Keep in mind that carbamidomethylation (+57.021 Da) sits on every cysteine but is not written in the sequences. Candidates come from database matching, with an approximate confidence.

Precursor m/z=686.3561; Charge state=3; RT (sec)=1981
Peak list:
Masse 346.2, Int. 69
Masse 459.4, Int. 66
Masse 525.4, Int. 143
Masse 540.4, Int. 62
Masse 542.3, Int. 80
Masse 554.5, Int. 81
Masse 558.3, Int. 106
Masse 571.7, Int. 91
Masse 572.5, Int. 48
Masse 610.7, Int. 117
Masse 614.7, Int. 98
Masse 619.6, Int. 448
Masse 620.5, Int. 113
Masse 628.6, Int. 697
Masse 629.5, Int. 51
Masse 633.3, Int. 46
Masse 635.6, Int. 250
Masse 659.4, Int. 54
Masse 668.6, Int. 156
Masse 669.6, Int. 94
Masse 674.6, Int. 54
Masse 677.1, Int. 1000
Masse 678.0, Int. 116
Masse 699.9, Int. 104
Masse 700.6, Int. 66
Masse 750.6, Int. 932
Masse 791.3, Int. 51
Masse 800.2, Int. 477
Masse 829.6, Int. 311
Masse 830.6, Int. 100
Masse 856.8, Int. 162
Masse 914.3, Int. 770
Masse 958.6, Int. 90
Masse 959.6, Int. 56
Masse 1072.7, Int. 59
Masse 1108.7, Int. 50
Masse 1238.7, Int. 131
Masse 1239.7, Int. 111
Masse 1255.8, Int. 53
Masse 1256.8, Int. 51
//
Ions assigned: 635.6 (y13++) | 699.9 (y14++ +E) | 800.2 (y16++ +VT) | 856.8 (y17++ +L) | 914.3 (y18++ +D) | 346.2 (b3 +TED) | 459.4 (b4 +L) | 659.4 (b6 +VT) | 558.3 (y5 or b5) | 571.7 (y11++ or y17+++) | 750.6 (y15++ or b15++)
Peptide call: TEDLVTEGAQAADTPRLAAK
Confidence in the match: very likely, 90%
Elemental formula: C86H145N25O33
Monoisotopic mass: 2056.0437 Da
Mass error: +1.4 ppm
Cleavages seen: 5 of 19
From protein: Uncharacterized oxidoreductase YfjR (yfjR, O34969)
Measured neutral mass: 2056.046 Da

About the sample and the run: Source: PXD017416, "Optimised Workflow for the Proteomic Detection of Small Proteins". This one is from Bacillus subtilis subsp. subtilis str. 168. Experimental condition: strain: 168 trp+; material: cells (intracellular proteins); extract: Lys-C digest; method: LTQ Orbitrap Elite, CID. The peptide ions were fragmented by CID. Fragment m/z values are accurate only to about 0.5.